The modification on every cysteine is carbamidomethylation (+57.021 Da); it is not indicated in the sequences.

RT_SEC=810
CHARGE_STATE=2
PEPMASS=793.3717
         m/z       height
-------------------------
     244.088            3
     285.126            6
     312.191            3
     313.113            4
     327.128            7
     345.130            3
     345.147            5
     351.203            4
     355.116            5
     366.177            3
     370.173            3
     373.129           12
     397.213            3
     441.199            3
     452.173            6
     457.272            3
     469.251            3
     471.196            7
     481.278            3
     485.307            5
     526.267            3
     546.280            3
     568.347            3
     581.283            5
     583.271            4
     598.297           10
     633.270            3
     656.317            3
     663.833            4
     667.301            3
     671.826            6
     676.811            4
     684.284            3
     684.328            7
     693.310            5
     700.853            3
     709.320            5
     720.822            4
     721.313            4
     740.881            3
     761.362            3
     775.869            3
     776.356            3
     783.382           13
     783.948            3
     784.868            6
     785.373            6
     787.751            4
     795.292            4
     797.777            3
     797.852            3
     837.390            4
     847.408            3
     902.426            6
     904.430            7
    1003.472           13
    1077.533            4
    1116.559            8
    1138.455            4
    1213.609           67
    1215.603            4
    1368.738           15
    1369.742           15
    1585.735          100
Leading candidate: EGGEPITDDSTSLHK
Match probability: 90%
Formula: C65H104N18O28
Theoretical neutral mass: 1584.7267 Da
Explained intensity: 54%
Backbone bonds with an ion: 5 of 14
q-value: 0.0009
Neutral mass: 1584.729 Da
Order not shown by the fragments: E1-G3, D8-K15
Explained peaks: 1585.74 p, 1213.61 y11, 1003.47 y9, 373.13 b4, 598.30 y11-H2O^2, 1116.56 y10, 684.33 b7, 785.37 p-NH3^2 iso1, 671.83 y12^2, 452.17 b5-H2O, 784.87 p-NH3^2, 902.43 y8, 583.27 b6, 244.09 b3, 312.19 internal PIT

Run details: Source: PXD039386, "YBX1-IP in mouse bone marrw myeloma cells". The biological material was derived from Mus musculus. Proteins interacting with YBX1 were immunoprecipitated from total lysate of mouse bone marrow myeloma cells using a YBX1 antibody and identified by mass spectrometry. The sample: material: bone marrow myeloma cells; treatment: immunoprecipitation with anti-YBX1 antibody; extract: YBX1 immunoprecipitate, in-gel trypsin digest. Cleavage enzyme: trypsin. The fragmentation method was CID, and the measurements were made on Q Exactive HF.